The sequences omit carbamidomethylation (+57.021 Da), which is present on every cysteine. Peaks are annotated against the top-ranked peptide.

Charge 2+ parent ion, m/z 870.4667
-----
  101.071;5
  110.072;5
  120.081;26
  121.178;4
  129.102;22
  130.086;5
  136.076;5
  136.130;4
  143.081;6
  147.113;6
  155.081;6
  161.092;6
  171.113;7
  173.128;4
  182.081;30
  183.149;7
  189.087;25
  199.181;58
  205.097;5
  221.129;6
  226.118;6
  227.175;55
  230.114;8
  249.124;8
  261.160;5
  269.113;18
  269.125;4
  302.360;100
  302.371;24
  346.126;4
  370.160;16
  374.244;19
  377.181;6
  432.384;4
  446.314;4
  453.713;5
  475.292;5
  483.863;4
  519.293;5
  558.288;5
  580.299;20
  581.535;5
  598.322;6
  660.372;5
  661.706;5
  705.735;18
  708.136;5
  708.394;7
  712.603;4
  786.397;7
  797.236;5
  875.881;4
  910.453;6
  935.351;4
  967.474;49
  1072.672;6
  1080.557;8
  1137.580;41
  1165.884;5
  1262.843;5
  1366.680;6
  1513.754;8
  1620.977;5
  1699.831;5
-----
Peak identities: 182.081 = y1, 269.113 = y2, 370.160 = y3, 580.299 = y5, 708.394 = y6, 910.453 = y8, 967.474 = y9, 1080.557 = y10, 1137.580 = y11, 1366.680 = y13, 1513.754 = y14, 227.175 = b2, 374.244 = b3, 475.292 = b4, 660.372 = b6, 199.181 = a2, 161.092 = int. TS-CO, 171.113 = int. GL, 189.087 = int. TS, 221.129 = int. FT-CO, 230.114 = int. TQ, 249.124 = int. FT, 261.160 = int. IF, 377.181 = int. FTQ, 101.071 = Imm-Q, 120.081 = Imm-F, 136.076 = Imm-Y
Proposed peptide: IIFTQGLGSDKPITSY
Posterior probability: 0.99
PTMs: none; Backbone bonds with an ion: 12 of 15; Residues whose order the peaks leave open: S9-D10, P12-I13

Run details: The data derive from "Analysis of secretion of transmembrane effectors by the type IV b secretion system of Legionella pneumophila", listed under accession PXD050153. Taxonomy: Legionella pneumophila. Peptides were produced with trypsin as the protease. How were the spectra acquired? On Q Exactive, using HCD.